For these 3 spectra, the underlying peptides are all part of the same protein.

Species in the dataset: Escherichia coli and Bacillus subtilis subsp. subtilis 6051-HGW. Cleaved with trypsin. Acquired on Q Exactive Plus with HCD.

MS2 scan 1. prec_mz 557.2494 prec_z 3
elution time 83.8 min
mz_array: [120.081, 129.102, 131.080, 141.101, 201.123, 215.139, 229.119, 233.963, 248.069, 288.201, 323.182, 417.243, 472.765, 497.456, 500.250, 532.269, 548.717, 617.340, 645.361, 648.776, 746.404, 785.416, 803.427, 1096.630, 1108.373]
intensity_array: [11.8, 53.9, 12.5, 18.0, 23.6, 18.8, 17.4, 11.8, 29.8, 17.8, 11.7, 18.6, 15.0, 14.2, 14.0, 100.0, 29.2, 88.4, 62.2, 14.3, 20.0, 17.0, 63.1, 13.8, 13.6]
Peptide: SC(cam)MGLTGC(cam)GTIDELR
Conf.: 99%
Labelled peaks: {"y_2": 288.201, "y_3": 417.243, "y_4": 532.269, "y_5": 645.361, "y_5++": 323.182, "y_6": 746.404, "y_7": 803.427, "b_2": 248.069, "y_7-H2O": 785.416, "int(ID-CO)": 201.123, "int(LT)": 215.139, "int(ID)": 229.119}

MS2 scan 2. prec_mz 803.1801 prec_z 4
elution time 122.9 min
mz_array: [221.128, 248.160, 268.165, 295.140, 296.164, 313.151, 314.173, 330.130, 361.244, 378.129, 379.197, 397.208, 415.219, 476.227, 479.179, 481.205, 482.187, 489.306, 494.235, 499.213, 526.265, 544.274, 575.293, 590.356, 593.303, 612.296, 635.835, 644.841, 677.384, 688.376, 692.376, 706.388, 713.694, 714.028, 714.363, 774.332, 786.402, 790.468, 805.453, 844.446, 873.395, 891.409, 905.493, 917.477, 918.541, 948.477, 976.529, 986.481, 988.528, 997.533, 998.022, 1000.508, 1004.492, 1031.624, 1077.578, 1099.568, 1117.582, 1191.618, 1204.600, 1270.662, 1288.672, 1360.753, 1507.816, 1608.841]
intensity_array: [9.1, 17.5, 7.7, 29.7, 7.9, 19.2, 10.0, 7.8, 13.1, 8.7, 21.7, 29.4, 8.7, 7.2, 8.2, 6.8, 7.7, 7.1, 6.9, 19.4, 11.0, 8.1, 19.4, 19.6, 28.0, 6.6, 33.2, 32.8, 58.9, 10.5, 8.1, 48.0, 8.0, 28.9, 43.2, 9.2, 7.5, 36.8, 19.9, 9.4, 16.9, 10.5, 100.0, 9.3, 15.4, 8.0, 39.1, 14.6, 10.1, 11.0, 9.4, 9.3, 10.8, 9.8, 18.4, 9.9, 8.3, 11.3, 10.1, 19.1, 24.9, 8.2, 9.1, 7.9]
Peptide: EALTFDDVLLVPAHSTVLPNTADLSTQLTK
Conf.: 99%
Labelled peaks: {"y_2": 248.160, "y_3": 361.244, "y_4": 489.306, "y_5": 590.356, "y_6": 677.384, "y_7": 790.468, "y_8": 905.493, "y_9": 976.529, "y_10": 1077.578, "y_11": 1191.618, "y_12": 1288.672, "y_12++": 644.841, "y_19++": 997.533, "b_3": 314.173, "b_4": 415.219, "b_8": 891.409, "b_9": 1004.492, "b_10": 1117.582, "b_15": 1608.841, "y_12-H2O": 1270.662, "y_12-H2O++": 635.835, "y_13-H2O++": 692.376, "y_19-H2O++": 988.528, "b_3-H2O": 296.164, "b_4-H2O": 397.208, "b_5-H2O": 544.274, "b_7-H2O": 774.332, "b_8-H2O": 873.395, "b_9-H2O": 986.481, "b_10-H2O": 1099.568, "int(VPA)": 268.165, "int(PNT-H2O)": 295.140, "int(PNT)": 313.151, "int(DDV)": 330.130, "int(FDD)": 378.129, "int(TFDD)": 479.179, "int(PAHST)": 494.235, "int(PNTAD)": 499.213, "int(PAHSTV)": 593.303, "int(PNTADL)": 612.296}

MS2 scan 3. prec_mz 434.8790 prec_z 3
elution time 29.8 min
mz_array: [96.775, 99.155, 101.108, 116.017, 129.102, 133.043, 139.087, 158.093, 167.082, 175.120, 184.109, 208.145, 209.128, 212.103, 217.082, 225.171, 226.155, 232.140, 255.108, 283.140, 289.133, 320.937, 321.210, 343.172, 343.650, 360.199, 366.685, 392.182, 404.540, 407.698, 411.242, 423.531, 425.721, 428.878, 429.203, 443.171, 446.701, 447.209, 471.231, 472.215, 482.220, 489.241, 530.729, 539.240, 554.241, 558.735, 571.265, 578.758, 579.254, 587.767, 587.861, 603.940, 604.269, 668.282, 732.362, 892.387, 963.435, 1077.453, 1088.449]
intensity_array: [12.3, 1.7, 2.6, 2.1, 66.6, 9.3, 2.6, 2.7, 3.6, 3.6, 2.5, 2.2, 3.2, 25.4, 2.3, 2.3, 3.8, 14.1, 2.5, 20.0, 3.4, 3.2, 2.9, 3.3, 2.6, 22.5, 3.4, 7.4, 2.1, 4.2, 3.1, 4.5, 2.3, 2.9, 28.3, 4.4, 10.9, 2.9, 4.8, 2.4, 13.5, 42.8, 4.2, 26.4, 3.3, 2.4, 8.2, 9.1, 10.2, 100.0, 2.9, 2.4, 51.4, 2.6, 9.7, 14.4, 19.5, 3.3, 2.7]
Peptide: KPNAC(cam)KDEQGR
Conf.: 99%
Labelled peaks: {"y_1": 175.120, "y_2": 232.140, "y_3": 360.199, "y_4": 489.241, "y_5": 604.269, "y_6": 732.362, "y_6++": 366.685, "y_7": 892.387, "y_7++": 446.701, "y_8": 963.435, "y_8++": 482.220, "y_9++": 539.240, "y_10++": 587.767, "y_10+++": 392.182, "b_2": 226.155, "b_5": 571.265, "b_7++": 407.698, "b_8++": 472.215, "y_1-NH3": 158.093, "y_3-NH3": 343.172, "y_4-H2O": 471.231, "y_9-NH3++": 530.729, "y_10-H2O++": 578.758, "y_10-NH3++": 579.254, "b_2-H2O": 208.145, "b_2-NH3": 209.128, "b_5-NH3": 554.241, "a_1": 101.108, "precursor-H2O+++": 428.878, "precursor-NH3+++": 429.203, "int(PN-CO)": 184.109, "int(PN)": 212.103, "int(PNA)": 283.140, "int(C(cam)K)": 289.133, "int(PNAC(cam))": 443.171, "imm(C(cam))": 133.043}

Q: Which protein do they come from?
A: Inosine-5'-monophosphate dehydrogenase (guaB, P0ADG8, Escherichia coli).

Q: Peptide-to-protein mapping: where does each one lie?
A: EALTFDDVLLVPAHSTVLPNTADLSTQLTK (7-36), KPNACKDEQGR (207-217), SCMGLTGCGTIDELR (440-454).

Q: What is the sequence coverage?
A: 11% (56 of 488 residues).